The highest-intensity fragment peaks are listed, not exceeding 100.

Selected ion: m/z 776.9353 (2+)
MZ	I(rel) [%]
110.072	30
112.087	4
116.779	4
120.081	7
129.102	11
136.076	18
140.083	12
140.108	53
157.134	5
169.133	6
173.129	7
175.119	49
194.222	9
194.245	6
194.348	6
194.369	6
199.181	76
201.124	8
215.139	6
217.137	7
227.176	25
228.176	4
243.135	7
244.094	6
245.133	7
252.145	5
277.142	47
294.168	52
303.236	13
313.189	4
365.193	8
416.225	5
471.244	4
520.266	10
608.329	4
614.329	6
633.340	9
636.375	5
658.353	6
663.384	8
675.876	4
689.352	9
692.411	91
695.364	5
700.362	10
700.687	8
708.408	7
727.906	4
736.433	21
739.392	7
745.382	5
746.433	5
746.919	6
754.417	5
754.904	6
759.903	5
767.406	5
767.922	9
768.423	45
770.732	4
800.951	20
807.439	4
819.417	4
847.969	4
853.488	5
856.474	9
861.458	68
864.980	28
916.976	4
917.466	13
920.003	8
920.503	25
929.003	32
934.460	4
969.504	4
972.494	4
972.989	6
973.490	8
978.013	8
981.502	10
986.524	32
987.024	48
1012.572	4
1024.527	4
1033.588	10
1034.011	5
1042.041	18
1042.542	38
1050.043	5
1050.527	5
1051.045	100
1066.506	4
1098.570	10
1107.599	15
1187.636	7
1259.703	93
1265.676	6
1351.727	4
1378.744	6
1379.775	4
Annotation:
  175.119 y1 +R
  692.411 y5
  807.439 y6 +D
  920.503 y7 +I
  1033.588 y8 +L
  1259.703 y10 +PE
  708.408 y11^2 +R
  294.168 b2 +HR
  520.266 b4 +PE
  633.340 b5 +L
  746.433 b6 +I
  861.458 b7 +D
  1024.527 b8 +Y
  1265.676 b10 +GK[+56.0262]
  1378.744 b11 +L
  277.142 b2-NH3
  767.922 p-H2O^2
  768.423 p-NH3^2
  471.244 internal ELID
  110.072 imm(H)
  112.087 imm(R-NH3)
  136.076 imm(Y)
Putative peptide: HRPELIDYGK[+56.0262]LR, probable, 90%
Modified residues: propionylation on K10 | Chemical formula: C70H113N21O19 | Precursor error: +2.5 ppm | Explained intensity: 39% | Bond coverage: 9 of 11 | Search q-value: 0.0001

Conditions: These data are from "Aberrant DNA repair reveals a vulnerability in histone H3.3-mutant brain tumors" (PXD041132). Sample origin: Homo sapiens. Sample details: strain: U2OS; material: cells (histone gel bands from total extract). The protein sample was treated with trypsin for digestion. Measured on Q Exactive HF (HCD).